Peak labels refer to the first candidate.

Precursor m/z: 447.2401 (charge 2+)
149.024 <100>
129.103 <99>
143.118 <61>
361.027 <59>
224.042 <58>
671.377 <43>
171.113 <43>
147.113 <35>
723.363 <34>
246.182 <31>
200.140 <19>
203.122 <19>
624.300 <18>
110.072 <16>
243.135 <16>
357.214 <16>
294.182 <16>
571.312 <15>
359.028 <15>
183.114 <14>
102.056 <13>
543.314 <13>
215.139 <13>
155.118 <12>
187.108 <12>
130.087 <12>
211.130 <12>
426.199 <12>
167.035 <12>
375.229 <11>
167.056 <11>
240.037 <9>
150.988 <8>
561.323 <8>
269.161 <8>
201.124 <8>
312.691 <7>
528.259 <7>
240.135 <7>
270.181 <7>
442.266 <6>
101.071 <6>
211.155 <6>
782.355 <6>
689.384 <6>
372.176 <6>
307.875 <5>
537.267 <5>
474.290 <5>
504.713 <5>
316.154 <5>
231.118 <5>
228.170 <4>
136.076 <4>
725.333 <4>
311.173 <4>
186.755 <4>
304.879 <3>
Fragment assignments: [(147.11, "y1"), (294.18, "y2"), (537.27, "y5"), (624.30, "y6"), (723.36, "y7"), (171.11, "b2"), (270.18, "b3"), (357.21, "b4"), (129.10, "y1-H2O"), (130.09, "y1-NH3"), (143.12, "a2")]
Rank 1: AVVSAGDFK
Estimated probability: 99%
Mods: none; Molecular formula: C40H64N10O13; Precursor error: +0.2 ppm; Matched intensity: 34%; Bond coverage: 5 of 8; Taxon: Bacillus subtilis; Neutral mass: 892.466 Da; Stretches of unproven order: A1-V2, A5-D7

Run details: The sample originates from Bacillus subtilis subsp. subtilis str. 168. Sample details: strain: 168. The proteins underwent trypsin digestion. The data come from Q Exactive.